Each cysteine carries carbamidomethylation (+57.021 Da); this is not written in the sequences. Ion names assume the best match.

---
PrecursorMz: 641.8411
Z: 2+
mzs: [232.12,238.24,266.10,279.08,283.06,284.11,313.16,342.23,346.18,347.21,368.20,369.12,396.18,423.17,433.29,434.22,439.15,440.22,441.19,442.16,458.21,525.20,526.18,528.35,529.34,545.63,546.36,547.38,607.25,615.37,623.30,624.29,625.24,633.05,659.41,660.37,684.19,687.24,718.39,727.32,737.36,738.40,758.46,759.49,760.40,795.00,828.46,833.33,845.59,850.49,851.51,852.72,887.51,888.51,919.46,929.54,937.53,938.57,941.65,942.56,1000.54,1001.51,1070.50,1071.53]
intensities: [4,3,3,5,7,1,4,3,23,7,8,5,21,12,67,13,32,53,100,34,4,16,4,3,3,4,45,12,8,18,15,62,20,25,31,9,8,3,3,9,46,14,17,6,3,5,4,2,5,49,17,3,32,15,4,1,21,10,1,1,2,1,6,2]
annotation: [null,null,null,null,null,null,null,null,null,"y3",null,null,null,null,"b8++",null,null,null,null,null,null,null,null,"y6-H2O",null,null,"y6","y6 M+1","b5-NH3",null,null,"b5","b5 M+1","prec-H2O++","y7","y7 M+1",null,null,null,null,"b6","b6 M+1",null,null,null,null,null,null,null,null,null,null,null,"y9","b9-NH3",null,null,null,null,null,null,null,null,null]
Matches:
1) EHQTKIGAAAEK (likely)

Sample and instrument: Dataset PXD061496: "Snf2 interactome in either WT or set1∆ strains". Derived from Saccharomyces cerevisiae. The study asks whether the histone H3K4 methyltransferase complex SET1C/COMPASS interacts with and methylates the SWI/SNF remodeler subunit Snf2 in vivo. GFP-tagged Snf2 was affinity-purified with GFP nanobodies from wild-type and set1 deletion yeast strains (three biological replicates each, plus untagged controls), and co-purifying proteins and modifications were identified by LC-MS/MS. Recorded for this sample: material: Snf2-GFP affinity purification; extract: GFP nanobody pull-down, in-gel trypsin digest. Digest: trypsin. Mass spectrometer: Orbitrap Fusion. Fragment masses are of low resolution, good to about 0.5 m/z.